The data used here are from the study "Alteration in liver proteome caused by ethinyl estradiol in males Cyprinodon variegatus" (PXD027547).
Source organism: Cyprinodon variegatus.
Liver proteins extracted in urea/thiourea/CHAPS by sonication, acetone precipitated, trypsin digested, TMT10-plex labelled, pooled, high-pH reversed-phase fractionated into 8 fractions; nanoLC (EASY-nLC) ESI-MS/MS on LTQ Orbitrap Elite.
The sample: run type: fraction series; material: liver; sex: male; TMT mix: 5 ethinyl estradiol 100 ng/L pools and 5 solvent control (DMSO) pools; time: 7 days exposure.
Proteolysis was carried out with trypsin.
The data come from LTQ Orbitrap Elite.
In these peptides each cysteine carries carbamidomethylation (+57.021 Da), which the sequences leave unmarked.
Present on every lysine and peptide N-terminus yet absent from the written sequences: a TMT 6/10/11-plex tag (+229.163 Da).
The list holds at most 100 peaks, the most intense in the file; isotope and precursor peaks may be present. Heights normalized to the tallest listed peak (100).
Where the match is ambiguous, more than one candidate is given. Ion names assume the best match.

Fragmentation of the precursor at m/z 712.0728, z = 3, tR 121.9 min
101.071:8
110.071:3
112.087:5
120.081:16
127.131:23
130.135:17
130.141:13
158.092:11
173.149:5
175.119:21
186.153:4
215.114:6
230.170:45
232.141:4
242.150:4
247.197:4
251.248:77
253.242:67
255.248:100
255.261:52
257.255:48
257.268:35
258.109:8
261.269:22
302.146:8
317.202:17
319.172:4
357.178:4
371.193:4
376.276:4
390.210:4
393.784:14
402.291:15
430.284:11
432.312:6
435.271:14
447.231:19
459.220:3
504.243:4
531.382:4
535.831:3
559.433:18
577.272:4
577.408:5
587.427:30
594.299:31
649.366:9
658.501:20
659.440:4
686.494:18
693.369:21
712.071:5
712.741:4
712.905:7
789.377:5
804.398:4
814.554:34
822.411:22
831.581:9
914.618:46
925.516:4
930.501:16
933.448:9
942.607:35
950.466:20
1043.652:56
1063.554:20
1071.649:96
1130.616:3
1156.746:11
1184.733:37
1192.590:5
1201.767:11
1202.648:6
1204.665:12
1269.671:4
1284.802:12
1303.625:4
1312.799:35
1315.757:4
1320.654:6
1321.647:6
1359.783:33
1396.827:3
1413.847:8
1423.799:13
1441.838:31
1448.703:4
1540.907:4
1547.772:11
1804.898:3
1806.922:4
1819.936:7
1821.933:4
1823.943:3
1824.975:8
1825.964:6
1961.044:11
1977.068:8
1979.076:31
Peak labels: 101.07 (imm. Q), 112.09 (imm. R-NH3), 120.08 (imm. F), 127.13 (reporter), 130.14 (reporter), 130.14 (reporter), 158.09 (y1-NH3), 175.12 (y1), 215.11 (y2-NH3), 230.17 (cleaved tag), 232.14 (y2), 302.15 (y3-NH3), 319.17 (y3), 357.18 (QEV internal), 371.19 (QEL internal), 390.21 (y4), 447.23 (y5), 504.24 (QEVF internal), 559.43 (a1), 577.27 (y6-NH3), 587.43 (b1), 594.30 (y6), 658.50 (a2), 686.49 (b2), 693.37 (y7), 712.07 (p+++), 804.40 (y8-H2O), 814.55 (b3), 822.41 (y8), 914.62 (a4), 933.45 (y9-NH3), 942.61 (b4), 950.47 (y9), 1063.55 (y10), 1071.65 (b5), 1156.75 (a6), 1184.73 (b6), 1192.59 (y11), 1284.80 (a7), 1303.63 (y12-NH3), 1312.80 (b7), 1320.65 (y12), 1321.65 (y12 isotope), 1413.85 (a8), 1441.84 (b8), 1448.70 (y13), 1540.91 (b9), 1547.77 (y14)
Candidate: KVQQELQEVFGASGR (very strong)
PTMs: only the fixed ones
Molecular formula: C88[13C]8H158N24[15N]2O28
Bonds covered: 14 of 14
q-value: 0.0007
Protein: Cytochrome P450 4V2 (A0A3Q2E6G6)
Location: 343-357
Taxon: Cyprinodon variegatus
Order not shown by the fragments: none